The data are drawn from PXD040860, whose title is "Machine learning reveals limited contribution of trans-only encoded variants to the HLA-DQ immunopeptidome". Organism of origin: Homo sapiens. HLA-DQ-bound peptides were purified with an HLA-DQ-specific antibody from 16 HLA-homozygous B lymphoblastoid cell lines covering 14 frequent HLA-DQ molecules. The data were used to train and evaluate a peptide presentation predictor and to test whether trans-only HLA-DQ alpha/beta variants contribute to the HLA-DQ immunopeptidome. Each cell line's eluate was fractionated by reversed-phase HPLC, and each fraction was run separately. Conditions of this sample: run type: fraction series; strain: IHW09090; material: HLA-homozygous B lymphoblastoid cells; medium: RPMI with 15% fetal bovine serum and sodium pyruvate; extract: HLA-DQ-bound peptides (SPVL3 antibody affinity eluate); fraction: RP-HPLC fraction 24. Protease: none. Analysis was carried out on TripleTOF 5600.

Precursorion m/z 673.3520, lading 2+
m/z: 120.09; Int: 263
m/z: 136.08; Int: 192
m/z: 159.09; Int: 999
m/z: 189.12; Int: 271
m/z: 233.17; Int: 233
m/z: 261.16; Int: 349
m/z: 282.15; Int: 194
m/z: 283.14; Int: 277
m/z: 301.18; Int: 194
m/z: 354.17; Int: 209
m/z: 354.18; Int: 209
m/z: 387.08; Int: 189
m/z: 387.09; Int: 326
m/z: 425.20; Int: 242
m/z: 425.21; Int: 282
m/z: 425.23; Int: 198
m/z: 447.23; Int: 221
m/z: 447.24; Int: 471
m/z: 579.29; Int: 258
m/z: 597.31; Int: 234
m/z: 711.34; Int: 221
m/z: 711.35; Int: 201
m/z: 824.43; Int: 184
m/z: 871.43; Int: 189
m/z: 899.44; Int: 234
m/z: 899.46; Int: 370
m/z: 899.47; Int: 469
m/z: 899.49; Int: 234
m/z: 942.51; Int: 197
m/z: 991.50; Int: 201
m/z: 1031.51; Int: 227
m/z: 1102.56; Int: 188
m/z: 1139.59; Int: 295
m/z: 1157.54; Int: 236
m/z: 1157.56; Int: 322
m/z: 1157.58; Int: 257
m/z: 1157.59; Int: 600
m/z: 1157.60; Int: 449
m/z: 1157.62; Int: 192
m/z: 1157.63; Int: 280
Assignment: FLWPAGGAAATGGLG (0.90)
Modified residues: none | Chemical formula: C63H92N16O17 | Calculated mass: 1344.6826 Da | Mass error: +5.1 ppm | Backbone bonds with an ion: 3 of 14 | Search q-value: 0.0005 | Protein: Immunity-related GTPase family Q protein (IRGQ, Q8WZA9) | Residues whose order the peaks leave open: F1-L2, P4-G13, L14-G15
Fragment annotation:
m/z: 120.09; Int: 263 "?"
m/z: 136.08; Int: 192 "?"
m/z: 159.09; Int: 999 "imm. W"
m/z: 189.12; Int: 271 "y_2"
m/z: 233.17; Int: 233 "?"
m/z: 261.16; Int: 349 "b_2"
m/z: 282.15; Int: 194 "?"
m/z: 283.14; Int: 277 "internal PAGG"
m/z: 301.18; Int: 194 "?"
m/z: 354.17; Int: 209 "?"
m/z: 354.18; Int: 209 "?"
m/z: 387.08; Int: 189 "?"
m/z: 387.09; Int: 326 "?"
m/z: 425.20; Int: 242 "?"
m/z: 425.21; Int: 282 "internal PAGGAA"
m/z: 425.23; Int: 198 "?"
m/z: 447.23; Int: 221 "?"
m/z: 447.24; Int: 471 "b_3"
m/z: 579.29; Int: 258 "?"
m/z: 597.31; Int: 234 "b_5-18"
m/z: 711.34; Int: 221 "?"
m/z: 711.35; Int: 201 "b_7-18"
m/z: 824.43; Int: 184 "?"
m/z: 871.43; Int: 189 "?"
m/z: 899.44; Int: 234 "?"
m/z: 899.46; Int: 370 "y_12"
m/z: 899.47; Int: 469 "?"
m/z: 899.49; Int: 234 "?"
m/z: 942.51; Int: 197 "?"
m/z: 991.50; Int: 201 "?"
m/z: 1031.51; Int: 227 "?"
m/z: 1102.56; Int: 188 "?"
m/z: 1139.59; Int: 295 "?"
m/z: 1157.54; Int: 236 "?"
m/z: 1157.56; Int: 322 "?"
m/z: 1157.58; Int: 257 "b_13"
m/z: 1157.59; Int: 600 "?"
m/z: 1157.60; Int: 449 "?"
m/z: 1157.62; Int: 192 "?"
m/z: 1157.63; Int: 280 "?"